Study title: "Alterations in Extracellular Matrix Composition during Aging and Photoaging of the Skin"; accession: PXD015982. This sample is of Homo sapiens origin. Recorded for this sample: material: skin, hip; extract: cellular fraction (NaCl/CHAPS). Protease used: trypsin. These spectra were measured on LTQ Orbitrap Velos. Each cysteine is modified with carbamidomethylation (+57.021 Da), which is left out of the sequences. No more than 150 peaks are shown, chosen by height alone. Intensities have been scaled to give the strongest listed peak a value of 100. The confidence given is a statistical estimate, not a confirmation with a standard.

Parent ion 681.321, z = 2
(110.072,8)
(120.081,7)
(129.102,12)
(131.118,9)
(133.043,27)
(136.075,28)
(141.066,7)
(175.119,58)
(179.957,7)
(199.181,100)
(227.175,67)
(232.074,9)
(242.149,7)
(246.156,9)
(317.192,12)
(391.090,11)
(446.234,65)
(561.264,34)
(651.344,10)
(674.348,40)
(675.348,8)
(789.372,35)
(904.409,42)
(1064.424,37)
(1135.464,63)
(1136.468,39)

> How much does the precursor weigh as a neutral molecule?
Subtract 1.00728 from the m/z and multiply the result by 2: 1360.627 Da.

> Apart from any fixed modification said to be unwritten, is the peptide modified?
Nope.

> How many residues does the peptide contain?
Residues: 12.

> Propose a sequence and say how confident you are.
ILACDDLDEAAR
Est. probability: 0.99

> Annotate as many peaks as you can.
175.119 = y_1; 246.156 = y_2; 317.192 = y_3; 446.234 = y_4; 561.264 = y_5; 674.348 = y_6; 789.372 = y_7; 904.409 = y_8; 1064.424 = y_9; 1135.464 = y_10; 227.175 = b_2; 199.181 = a_2; 232.074 = internal AC; 391.090 = internal CDD; 133.043 = imm C(cam); 675.348 = y_6 isotope; 1136.468 = y_10 isotope

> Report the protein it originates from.
Succinate--CoA ligase [ADP-forming] subunit beta, mitochondrial (SUCLA2, Q9P2R7), residues 427 to 438.

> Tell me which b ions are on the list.
b2.